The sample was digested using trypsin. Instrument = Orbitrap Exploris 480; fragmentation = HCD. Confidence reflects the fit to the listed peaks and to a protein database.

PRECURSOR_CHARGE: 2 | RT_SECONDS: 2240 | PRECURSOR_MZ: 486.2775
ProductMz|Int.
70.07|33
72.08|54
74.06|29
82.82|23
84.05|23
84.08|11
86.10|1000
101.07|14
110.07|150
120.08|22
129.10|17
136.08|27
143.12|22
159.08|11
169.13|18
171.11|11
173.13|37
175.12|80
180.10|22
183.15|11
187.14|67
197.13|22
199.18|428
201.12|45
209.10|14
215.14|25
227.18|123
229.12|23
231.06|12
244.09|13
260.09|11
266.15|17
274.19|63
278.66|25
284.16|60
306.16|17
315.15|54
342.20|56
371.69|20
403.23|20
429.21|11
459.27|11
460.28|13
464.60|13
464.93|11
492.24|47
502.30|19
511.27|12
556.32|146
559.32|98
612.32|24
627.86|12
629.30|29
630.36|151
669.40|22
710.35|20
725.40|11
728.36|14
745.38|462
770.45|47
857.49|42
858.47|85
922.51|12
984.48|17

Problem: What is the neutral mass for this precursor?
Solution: Applying (m/z − 1.00728) × 2 yields 970.540 Da.

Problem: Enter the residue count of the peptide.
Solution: It has 9 residues.

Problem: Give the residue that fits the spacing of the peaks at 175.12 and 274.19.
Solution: The residue matching the gap of 99.07 is valine (V), residue mass 99.07.

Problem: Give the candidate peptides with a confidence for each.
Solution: LLDAGVEVR
P(correct): 99%
Other contenders: n/a

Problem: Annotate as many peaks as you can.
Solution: {"72.08": "immonium V", "84.05": "immonium E-H2O", "86.10": "immonium L/I", "175.12": "y1", "199.18": "a2", "201.12": "internal-LD-CO", "227.18": "b2", "229.12": "internal-LD", "244.09": "internal-DAG", "274.19": "y2", "342.20": "b3", "403.23": "y3", "502.30": "y4", "559.32": "y5", "630.36": "y6", "728.36": "y7-NH3", "745.38": "y7", "858.47": "y8"}

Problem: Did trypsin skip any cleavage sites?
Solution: Count: 0.

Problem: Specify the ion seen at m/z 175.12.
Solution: m/z 175.12 is due to y1, that is, the last residue (R), charge 1+.

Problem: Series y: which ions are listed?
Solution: y1, y2, y3, y4, y5, y6, y7 and y8.